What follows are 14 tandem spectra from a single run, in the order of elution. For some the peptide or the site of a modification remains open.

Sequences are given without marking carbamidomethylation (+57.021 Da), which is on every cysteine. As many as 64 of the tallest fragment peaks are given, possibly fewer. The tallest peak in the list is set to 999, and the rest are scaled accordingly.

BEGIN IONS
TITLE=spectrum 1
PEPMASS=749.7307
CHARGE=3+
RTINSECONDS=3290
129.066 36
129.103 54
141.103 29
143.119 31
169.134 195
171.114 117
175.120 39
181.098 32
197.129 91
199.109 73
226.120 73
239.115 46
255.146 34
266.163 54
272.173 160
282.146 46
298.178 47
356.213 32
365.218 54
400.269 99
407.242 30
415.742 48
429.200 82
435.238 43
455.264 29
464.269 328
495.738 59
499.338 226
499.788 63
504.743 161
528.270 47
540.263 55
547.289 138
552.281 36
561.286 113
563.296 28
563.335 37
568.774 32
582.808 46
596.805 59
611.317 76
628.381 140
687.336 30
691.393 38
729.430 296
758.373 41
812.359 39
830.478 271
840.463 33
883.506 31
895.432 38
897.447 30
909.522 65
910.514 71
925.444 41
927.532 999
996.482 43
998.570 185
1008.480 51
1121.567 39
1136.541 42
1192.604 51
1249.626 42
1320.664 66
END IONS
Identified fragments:
y1: 175.120
y2: 272.173
y3: 400.269
y4: 499.338
y5: 628.381
y6: 729.430
y6++: 365.218
y7: 830.478
y7++: 415.742
y8: 927.532
y8++: 464.269
y9: 998.570
y9++: 499.788
b2: 129.066
b3: 226.120
b6: 563.296
b7: 691.393
b11++: 540.263
b12: 1136.541
b12++: 568.774
b13: 1249.626
b14: 1320.664
y2-NH3: 255.146
y6-H2O++: 356.213
y8-H2O: 909.522
y8-H2O++: 455.264
int(GL-CO): 143.119
int(PV-CO): 169.134
int(GL): 171.114
int(PT-H2O): 181.098
int(PV): 197.129
int(PT): 199.109
int(TH): 239.115
int(HK): 266.163
int(PVT): 298.178
int(PTTE): 429.200
int(PVTH): 435.238
int(PTTEV): 528.270
int(PVTHK): 563.335
Peptide call: GAPVTHKGDESGLAPTTEVKPR (very high, 99%)

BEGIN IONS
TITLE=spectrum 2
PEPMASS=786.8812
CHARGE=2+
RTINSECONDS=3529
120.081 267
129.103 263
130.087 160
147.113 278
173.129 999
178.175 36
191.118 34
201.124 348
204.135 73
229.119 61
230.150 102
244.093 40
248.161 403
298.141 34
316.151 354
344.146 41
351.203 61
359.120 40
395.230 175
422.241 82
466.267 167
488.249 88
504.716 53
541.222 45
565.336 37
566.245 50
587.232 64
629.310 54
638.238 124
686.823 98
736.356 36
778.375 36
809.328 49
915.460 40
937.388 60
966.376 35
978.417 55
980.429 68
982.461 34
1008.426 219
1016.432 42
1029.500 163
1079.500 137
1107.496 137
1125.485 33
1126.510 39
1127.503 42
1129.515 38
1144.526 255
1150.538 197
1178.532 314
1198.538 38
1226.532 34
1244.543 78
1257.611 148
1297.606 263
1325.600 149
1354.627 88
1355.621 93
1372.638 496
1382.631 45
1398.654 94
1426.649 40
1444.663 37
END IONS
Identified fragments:
y1: 147.113
y2: 248.161
y3: 395.230
y4: 466.267
y5: 565.336
y10: 1144.526
y11: 1257.611
y11++: 629.310
y12: 1372.638
y12++: 686.823
y13++: 736.356
b2: 201.124
b3: 316.151
b5: 566.245
b7: 809.328
b8: 937.388
b9: 1008.426
b10: 1107.496
b11: 1178.532
b12: 1325.600
b13: 1426.649
y1-H2O: 129.103
y1-NH3: 130.087
y2-H2O: 230.150
y10-H2O: 1126.510
y10-NH3: 1127.503
y12-H2O: 1354.627
y12-NH3: 1355.621
b3-H2O: 298.141
a2: 173.129
a9: 980.429
a10: 1079.500
a11: 1150.538
a12: 1297.606
a13: 1398.654
p-NH3++: 778.375
int(DL): 229.119
int(NE): 244.093
imm F: 120.081
Peptide call: TVDLDNEQAVAFTK with a sodium ion in place of a proton (+21.982 Da); the site is not settled (high, 90%)

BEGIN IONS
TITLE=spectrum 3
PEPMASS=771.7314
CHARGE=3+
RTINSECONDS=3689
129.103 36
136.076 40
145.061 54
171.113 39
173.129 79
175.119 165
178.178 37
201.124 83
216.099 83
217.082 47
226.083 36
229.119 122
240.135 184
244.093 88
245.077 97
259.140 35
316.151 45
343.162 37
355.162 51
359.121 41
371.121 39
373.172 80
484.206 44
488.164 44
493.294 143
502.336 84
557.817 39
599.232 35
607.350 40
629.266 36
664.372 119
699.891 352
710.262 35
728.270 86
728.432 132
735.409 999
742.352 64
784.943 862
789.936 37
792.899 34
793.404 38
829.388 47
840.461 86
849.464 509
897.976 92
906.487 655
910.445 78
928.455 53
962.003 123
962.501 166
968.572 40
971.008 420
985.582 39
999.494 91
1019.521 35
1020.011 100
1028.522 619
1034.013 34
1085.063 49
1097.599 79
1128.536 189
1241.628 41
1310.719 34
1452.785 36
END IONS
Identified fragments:
y1: 175.119
y4: 502.336
y6: 728.432
y8: 985.582
y8++: 493.294
y9++: 557.817
y10++: 607.350
y11++: 664.372
y12++: 699.891
y13++: 735.409
y14++: 784.943
y15++: 849.464
y16++: 906.487
y17++: 971.008
y18++: 1028.522
y19++: 1085.063
b2: 145.061
b4: 373.172
y2-NH3: 259.140
y9-NH3: 1097.599
y11-NH3: 1310.719
y13-NH3: 1452.785
y15-H2O++: 840.461
y16-NH3++: 897.976
y17-H2O++: 962.003
y17-NH3++: 962.501
y18-NH3++: 1020.011
b3-H2O: 240.135
b4-H2O: 355.162
b5-H2O: 484.206
b6-NH3: 599.232
b7-NH3: 728.270
int(VA): 171.113
int(SL-CO): 173.129
int(SL): 201.124
int(EN-CO): 216.099
int(DE-CO): 217.082
int(EN-H2O): 226.083
int(LD): 229.119
int(EN): 244.093
int(DE): 245.077
int(SLD): 316.151
int(NEV): 343.162
int(DEN): 359.121
int(DENE): 488.164
Peptide call: GSLDENEVAANVETRPELITR (very high, 99%)

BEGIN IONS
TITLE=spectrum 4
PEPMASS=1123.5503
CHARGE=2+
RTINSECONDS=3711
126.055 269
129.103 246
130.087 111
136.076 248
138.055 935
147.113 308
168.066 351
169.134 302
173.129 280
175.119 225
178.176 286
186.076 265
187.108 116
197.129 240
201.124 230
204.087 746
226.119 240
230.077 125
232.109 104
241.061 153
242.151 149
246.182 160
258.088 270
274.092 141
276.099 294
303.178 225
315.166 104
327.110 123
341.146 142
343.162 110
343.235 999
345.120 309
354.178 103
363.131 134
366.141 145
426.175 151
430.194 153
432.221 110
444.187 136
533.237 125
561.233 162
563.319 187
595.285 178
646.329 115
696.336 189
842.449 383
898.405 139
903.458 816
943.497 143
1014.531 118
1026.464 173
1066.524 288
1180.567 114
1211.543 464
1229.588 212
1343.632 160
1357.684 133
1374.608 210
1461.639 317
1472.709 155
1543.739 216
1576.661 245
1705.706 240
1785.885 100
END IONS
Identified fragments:
y1: 147.113
y2: 246.182
y3: 343.235
y5: 563.319
y8: 903.458
y9: 1066.524
y10: 1229.588
y11: 1357.684
y12: 1472.709
y13: 1543.739
b2: 276.099
b3: 363.131
b10: 1180.567
b11: 1343.632
y1-H2O: 129.103
y1-NH3: 130.087
b2-H2O: 258.088
b3-H2O: 345.120
b4-H2O: 444.187
int(ADK): 315.166
int(PNE): 341.146
int(PNEGY): 561.233
imm Y: 136.076
Peptide call: GW(+31.99)SVLQADKYYPNEGYPVK (high, 90%)

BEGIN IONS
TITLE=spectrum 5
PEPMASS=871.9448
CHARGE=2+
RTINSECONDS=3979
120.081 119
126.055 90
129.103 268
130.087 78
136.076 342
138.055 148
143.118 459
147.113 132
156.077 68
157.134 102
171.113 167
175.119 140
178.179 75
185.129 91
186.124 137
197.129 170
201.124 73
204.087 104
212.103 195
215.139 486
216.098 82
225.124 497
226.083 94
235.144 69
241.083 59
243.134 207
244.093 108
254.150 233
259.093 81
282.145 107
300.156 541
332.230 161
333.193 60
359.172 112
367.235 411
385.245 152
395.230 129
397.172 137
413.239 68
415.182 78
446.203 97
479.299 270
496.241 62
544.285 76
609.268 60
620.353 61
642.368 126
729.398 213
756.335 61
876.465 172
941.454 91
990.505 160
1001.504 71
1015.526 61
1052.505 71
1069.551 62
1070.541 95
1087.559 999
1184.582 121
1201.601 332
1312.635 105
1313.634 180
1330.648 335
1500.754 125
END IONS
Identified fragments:
y1: 147.113
y3: 332.230
y4: 479.299
y5: 642.368
y6: 729.398
y7: 876.465
y8: 990.505
y9: 1087.559
y9++: 544.285
y10: 1201.601
y11: 1330.648
y13: 1500.754
b2: 243.134
b3: 300.156
b4: 413.239
y1-H2O: 129.103
y1-NH3: 130.087
y9-H2O: 1069.551
y9-NH3: 1070.541
y10-NH3: 1184.582
y11-H2O: 1312.635
b2-H2O: 225.124
b3-H2O: 282.145
b4-H2O: 395.230
a2: 215.139
a4: 385.245
int(LG-CO): 143.118
int(LG): 171.113
int(GK): 186.124
int(NP): 212.103
int(Q(+0.98)N-CO): 216.098
int(Q(+0.98)N): 244.093
int(FGK): 333.193
int(PNF): 359.172
int(PNFS): 446.203
int(PNFSY): 609.268
int(PNFSYF): 756.335
imm F: 120.081
imm Y: 136.076
Peptide call: ELGIQ(+0.98)NPNFSYFGKK (very high, 98%)

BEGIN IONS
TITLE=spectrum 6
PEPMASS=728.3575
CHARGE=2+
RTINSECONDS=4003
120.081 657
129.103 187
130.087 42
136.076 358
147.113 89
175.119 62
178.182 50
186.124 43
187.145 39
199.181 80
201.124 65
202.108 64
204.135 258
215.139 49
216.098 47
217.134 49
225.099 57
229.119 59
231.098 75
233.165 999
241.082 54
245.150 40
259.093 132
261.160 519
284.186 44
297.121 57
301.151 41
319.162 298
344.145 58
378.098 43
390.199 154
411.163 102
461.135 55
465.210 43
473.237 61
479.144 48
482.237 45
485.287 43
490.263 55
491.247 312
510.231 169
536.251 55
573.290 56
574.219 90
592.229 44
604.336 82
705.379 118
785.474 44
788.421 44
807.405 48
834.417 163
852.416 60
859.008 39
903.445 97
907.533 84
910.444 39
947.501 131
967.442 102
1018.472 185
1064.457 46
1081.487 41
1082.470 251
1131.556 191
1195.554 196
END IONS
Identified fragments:
y1: 147.113
y2: 204.135
y3: 319.162
y4: 390.199
y5: 491.247
y6: 604.336
y7: 705.379
y8: 852.416
y9: 967.442
y10: 1082.470
y11: 1195.554
b2: 261.160
y1-H2O: 129.103
y1-NH3: 130.087
y2-H2O: 186.124
y3-H2O: 301.151
y5-H2O: 473.237
y8-CH4SO: 788.421
y9-CH4SO: 903.445
y10-CH4SO: 1018.472
y10-H2O: 1064.457
y11-CH4SO: 1131.556
a2: 233.165
int(TI-CO): 187.145
int(LD-CO): 201.124
int(TI): 215.139
int(LD): 229.119
int(LDD): 344.145
int(DDM(+15.99)): 378.098
int(DDM(+15.99)T): 479.144
imm F: 120.081
Peptide call: FLLDDM(+15.99)TITAN(+0.98)GK (very high, 99%)

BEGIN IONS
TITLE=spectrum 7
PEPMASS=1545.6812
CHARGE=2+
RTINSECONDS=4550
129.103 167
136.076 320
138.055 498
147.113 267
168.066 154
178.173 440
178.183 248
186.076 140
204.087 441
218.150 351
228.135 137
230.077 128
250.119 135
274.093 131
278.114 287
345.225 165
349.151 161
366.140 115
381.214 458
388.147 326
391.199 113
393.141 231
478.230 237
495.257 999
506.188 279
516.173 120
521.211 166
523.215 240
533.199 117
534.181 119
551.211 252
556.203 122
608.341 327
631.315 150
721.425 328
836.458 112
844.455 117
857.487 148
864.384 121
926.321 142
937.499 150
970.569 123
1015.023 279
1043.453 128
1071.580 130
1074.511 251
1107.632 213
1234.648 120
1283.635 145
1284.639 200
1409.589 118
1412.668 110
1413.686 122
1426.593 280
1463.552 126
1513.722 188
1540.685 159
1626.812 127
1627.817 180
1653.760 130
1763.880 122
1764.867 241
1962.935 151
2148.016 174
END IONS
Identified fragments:
y1: 147.113
y2: 218.150
y3: 381.214
y4: 495.257
y5: 608.341
y6: 721.425
y7: 836.458
y8: 937.499
y11: 1283.635
y12: 1412.668
y13: 1513.722
y14: 1626.812
y15: 1763.880
b4: 388.147
b5: 551.211
b13: 1463.552
y1-H2O: 129.103
y4-NH3: 478.230
b5-H2O: 533.199
b5-NH3: 534.181
b8-NH3: 926.321
a5: 523.215
int(NYA): 349.151
int(INY): 391.199
int(NDY): 393.141
int(PN(+0.98)GNH): 521.211
int(NDYY): 556.203
imm Y: 136.076
y11 isotope: 1284.639
y14 isotope: 1627.817
Peptide call: GTNDYYNDPN(+0.98)GNHLTESQMTDLINYAK isolated at M+1 (low, 50%) or GTNDYYNDPNGN(+0.98)HLTESQMTDLINYAK isolated at M+1 (very low, 15%) or GTNDYYNDPN(+0.98)GN(+0.98)HLTESQMTDLINYAK (very low, 15%)

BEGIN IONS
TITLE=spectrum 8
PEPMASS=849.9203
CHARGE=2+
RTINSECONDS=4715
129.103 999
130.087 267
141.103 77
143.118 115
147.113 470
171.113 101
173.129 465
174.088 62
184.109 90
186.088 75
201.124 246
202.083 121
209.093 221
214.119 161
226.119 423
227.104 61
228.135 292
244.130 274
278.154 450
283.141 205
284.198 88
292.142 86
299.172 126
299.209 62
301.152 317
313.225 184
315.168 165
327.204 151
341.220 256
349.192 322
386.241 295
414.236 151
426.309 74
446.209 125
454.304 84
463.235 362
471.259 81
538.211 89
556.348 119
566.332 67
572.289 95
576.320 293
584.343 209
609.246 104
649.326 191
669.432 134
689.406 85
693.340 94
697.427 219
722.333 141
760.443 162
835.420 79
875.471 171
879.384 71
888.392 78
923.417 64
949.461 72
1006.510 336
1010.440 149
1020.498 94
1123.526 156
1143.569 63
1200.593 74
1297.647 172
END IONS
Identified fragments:
y1: 147.113
y2: 278.154
y3: 349.192
y4: 463.235
y5: 576.320
y6: 689.406
y7: 760.443
y8: 875.471
y9: 1006.510
y10: 1143.569
y10++: 572.289
y11: 1200.593
y12: 1297.647
y12++: 649.326
b2: 201.124
b3: 315.168
b7: 693.340
b10: 1010.440
b11: 1123.526
y1-H2O: 129.103
y1-NH3: 130.087
y4-NH3: 446.209
a2: 173.129
int(NS-CO): 174.088
int(NA): 186.088
int(NS): 202.083
int(VN): 214.119
int(LN): 228.135
int(VNS-H2O): 283.141
int(PGH): 292.142
int(LNA): 299.172
int(VNS): 301.152
int(ILN): 341.220
int(PGHMD): 538.211
int(PGHMDA): 609.246
Peptide call: TVNSPGHMDAILNAMK (very high, 99%)

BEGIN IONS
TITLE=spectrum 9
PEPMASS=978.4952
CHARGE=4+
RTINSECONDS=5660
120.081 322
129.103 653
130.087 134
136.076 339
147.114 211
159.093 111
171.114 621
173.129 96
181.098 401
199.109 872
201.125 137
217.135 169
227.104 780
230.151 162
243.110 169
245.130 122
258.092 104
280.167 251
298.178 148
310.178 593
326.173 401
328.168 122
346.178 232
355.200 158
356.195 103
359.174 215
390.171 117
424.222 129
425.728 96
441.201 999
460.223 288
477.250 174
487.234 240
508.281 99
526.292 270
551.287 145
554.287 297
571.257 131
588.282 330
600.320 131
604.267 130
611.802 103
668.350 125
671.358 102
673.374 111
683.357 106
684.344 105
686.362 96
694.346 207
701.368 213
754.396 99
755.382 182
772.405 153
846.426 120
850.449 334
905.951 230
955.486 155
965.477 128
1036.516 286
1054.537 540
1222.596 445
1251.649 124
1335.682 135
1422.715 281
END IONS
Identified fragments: no ion series assigned
Peptide call: unidentified

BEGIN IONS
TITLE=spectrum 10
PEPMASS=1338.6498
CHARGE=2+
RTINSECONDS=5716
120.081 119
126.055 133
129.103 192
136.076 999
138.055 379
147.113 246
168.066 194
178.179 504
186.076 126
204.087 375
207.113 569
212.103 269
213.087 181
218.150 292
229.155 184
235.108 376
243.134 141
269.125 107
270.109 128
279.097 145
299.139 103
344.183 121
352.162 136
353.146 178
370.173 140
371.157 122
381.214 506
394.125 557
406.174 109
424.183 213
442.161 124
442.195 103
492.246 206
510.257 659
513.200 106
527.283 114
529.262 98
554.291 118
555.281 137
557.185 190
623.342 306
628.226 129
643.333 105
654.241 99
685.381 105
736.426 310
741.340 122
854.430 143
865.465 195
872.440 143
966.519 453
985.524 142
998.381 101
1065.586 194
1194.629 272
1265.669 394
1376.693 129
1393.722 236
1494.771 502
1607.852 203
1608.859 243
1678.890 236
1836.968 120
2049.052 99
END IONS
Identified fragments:
y1: 147.113
y2: 218.150
y3: 381.214
y4: 510.257
y5: 623.342
y6: 736.426
y7: 865.465
y8: 966.519
y9: 1065.586
y10: 1194.629
y11: 1265.669
y12: 1393.722
y13: 1494.771
y14: 1607.852
y15: 1678.890
y17: 1836.968
y19: 2049.052
b2: 235.108
b4: 513.200
b5: 628.226
b9: 998.381
y1-H2O: 129.103
y4-H2O: 492.246
y12-NH3: 1376.693
a2: 207.113
a3: 370.173
int(DP): 213.087
int(EL): 243.134
int(PN(+0.98)G): 270.109
int(YD): 279.097
int(TEL): 344.183
int(PN(+0.98)GT): 371.157
int(YDD): 394.125
int(YYD): 442.161
int(PN(+0.98)GTA): 442.195
int(PN(+0.98)GTAL): 555.281
int(YYDD): 557.185
imm Y: 136.076
y14 isotope: 1608.859
Peptide call: AYYDDPN(+0.98)GTALTQAEVTELIEYAK (moderate, 70%) or AYYDDPNGTALTQAEVTELIEYAK isolated at M+1 (very low, 20%)

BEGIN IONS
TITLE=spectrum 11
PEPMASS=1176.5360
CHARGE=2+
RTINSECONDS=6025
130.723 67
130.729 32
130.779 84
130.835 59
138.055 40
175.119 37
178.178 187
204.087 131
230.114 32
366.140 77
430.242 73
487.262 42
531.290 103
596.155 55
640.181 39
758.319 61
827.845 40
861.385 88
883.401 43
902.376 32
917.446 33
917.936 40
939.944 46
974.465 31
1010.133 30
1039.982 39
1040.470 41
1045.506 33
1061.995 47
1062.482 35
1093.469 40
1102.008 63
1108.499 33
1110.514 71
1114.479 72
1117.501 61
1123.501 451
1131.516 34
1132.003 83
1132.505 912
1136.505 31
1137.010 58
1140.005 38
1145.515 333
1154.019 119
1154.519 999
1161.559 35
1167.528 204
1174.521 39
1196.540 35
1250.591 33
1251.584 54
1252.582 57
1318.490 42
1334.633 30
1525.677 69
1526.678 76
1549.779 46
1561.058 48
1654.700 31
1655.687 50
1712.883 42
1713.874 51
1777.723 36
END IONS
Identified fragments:
y1: 175.119
y4: 430.242
y5: 531.290
y9: 974.465
y10: 1045.506
y17: 1712.883
b6: 640.181
y22-NH3++: 1117.501
p-H2O++: 1167.528
y17 isotope: 1713.874
Peptide call: TEGADIPIIGGMVAAWADTPSAR + an iron(III) ion in place of three protons (+52.911 Da) (site open) (low, 40%)

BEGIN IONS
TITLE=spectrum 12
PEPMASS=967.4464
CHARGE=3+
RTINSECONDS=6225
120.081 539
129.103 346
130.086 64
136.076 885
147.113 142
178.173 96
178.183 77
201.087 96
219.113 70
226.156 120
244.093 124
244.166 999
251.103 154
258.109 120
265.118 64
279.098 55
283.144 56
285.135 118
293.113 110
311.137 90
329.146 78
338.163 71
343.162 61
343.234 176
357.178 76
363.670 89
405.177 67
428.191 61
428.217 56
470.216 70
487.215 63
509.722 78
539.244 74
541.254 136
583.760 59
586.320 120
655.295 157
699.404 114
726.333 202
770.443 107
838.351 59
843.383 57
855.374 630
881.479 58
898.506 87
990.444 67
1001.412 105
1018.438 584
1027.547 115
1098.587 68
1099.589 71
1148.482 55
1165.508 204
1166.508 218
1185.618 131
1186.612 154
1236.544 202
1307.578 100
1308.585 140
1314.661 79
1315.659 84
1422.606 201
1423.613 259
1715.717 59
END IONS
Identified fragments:
y1: 147.113
y2: 244.166
y3: 343.234
y5: 586.320
y6: 699.404
y7: 770.443
y8: 898.506
y9: 1027.547
y10: 1098.587
y11: 1185.618
y12: 1314.661
b2: 285.135
b4: 470.216
b5: 541.254
b6: 655.295
b7: 726.333
b7++: 363.670
b8: 855.374
b8++: 428.191
b9: 1018.438
b9++: 509.722
b10: 1165.508
b11: 1236.544
b12: 1307.578
b13: 1422.606
b18++: 1001.412
y1-H2O: 129.103
y1-NH3: 130.086
y2-H2O: 226.156
y8-NH3: 881.479
b3-H2O: 338.163
b8-NH3: 838.351
b10-NH3: 1148.482
a9: 990.444
int(AE): 201.087
int(FA): 219.113
int(NE): 244.093
int(DY-CO): 251.103
int(EQ): 258.109
int(EY-CO): 265.118
int(DY): 279.098
int(YF-CO): 283.144
int(EY): 293.113
int(YF): 311.137
int(AEQ): 329.146
int(NEV): 343.162
int(LNE): 357.178
int(FAAD): 405.177
int(ALNE): 428.217
imm F: 120.081
imm Y: 136.076
y10 isotope: 1099.589
b10 isotope: 1166.508
y11 isotope: 1186.612
b12 isotope: 1308.585
y12 isotope: 1315.659
b13 isotope: 1423.613
Peptide call: HFANANAEYFAADYESAEQALNEVPK isolated at M+1 (high, 90%)

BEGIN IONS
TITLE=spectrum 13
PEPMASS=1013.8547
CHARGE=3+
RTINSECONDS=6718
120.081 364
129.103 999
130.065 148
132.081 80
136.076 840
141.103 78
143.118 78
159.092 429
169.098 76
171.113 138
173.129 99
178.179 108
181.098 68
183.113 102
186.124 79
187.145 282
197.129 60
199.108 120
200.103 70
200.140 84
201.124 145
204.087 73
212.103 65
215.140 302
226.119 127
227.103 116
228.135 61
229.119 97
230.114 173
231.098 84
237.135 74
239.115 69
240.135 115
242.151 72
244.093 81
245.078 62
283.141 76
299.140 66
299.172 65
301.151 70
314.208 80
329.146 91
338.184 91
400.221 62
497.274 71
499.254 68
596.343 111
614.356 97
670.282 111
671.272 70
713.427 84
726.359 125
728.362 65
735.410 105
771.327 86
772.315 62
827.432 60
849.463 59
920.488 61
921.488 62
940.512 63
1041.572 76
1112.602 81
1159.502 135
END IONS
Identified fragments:
y6: 670.282
y7: 771.327
y11: 1159.502
b2: 215.140
b3: 314.208
b6: 614.356
b7: 713.427
b10: 1041.572
b11: 1112.602
y2-H2O: 244.093
y2-NH3: 245.078
b2-H2O: 197.129
b5-H2O: 497.274
b6-H2O: 596.343
a2: 187.145
int(VNS-H2O): 283.141
int(VAQ): 299.172
int(VNS): 301.151
int(AQE): 329.146
int(VTH): 338.184
int(VNSV): 400.221
Peptide call: TLVNSVVAQEAVTQIVEVGTMVTHVGDEN (high, 90%)

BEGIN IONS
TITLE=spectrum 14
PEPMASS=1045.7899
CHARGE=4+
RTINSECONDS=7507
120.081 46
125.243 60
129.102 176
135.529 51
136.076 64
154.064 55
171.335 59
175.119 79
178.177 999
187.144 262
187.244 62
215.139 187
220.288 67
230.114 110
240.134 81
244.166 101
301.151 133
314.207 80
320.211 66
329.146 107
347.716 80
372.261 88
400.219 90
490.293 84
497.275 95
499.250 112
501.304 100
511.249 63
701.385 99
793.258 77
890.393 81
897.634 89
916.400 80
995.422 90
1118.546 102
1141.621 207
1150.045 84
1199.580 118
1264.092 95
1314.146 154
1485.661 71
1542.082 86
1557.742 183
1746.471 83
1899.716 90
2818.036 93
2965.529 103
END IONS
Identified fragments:
y2: 244.166
y3: 372.261
y4: 501.304
y6: 701.385
y11: 1141.621
y15: 1557.742
y22++: 1150.045
y23++: 1199.580
y24++: 1264.092
b2: 215.139
b3: 314.207
y1-H2O: 129.102
b5-H2O: 497.275
a2: 187.144
int(VNS): 301.151
int(AQE): 329.146
int(VNSV): 400.219
Peptide call: TLVNSVVAQEAVTQIVEVGTM(+15.99)VTHVGDEN(+0.98)GQAAIAEEKPK isolated at M+1 (moderate, 80%)

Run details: The enzyme used for digestion was trypsin. Instrument = Orbitrap Fusion Lumos; fragmentation = HCD.